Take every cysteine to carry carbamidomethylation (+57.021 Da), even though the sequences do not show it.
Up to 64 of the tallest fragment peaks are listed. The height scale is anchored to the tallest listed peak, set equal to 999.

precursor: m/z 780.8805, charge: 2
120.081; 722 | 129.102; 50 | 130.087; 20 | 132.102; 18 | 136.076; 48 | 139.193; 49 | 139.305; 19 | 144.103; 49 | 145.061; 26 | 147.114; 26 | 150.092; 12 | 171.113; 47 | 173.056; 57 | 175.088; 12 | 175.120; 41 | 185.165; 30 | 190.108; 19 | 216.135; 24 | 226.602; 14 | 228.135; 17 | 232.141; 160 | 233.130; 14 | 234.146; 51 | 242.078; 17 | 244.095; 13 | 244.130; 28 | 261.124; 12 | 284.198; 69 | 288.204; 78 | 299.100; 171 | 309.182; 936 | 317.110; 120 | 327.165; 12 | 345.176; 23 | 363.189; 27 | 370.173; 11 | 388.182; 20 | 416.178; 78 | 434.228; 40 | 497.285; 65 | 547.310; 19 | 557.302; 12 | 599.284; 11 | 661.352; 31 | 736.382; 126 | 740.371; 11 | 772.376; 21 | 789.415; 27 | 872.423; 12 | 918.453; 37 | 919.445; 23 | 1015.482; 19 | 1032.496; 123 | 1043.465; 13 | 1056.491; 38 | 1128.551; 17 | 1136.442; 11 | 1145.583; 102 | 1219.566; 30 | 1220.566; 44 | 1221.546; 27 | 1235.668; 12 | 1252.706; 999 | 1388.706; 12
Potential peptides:
1. [Carbamyl]-ESGVINEQNLAESK (45%)
2. [Carbamyl]-ESGVINEQNIAESK (45%)
Observed mass: 1559.746 Da
Annotated peaks (best match):
- 129.102: y1-H2O
- 130.087: y1-NH3
- 145.061: a1
- 147.114: y1
- 173.056: b1
- 216.135: y2-H2O
- 234.146: y2
- 242.078: b2-H2O
- 244.130: internal-SGV
- 299.100: b3-H2O
- 317.110: b3
- 345.176: y3-H2O
- 363.189: y3
- 388.182: a4
- 416.178: b4
- 434.228: y4
- 547.310: y5
- 661.352: y6
- 772.376: precursor-NH3²⁺
- 789.415: y7
- 918.453: y8
- 1015.482: y9-NH3
- 1032.496: y9
- 1128.551: y10-NH3
- 1145.583: y10
- 1388.706: y13

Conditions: Organism: Arabidopsis thaliana. The digesting enzyme was trypsin. Fragmentation by HCD; spectra measured on Orbitrap Exploris 240.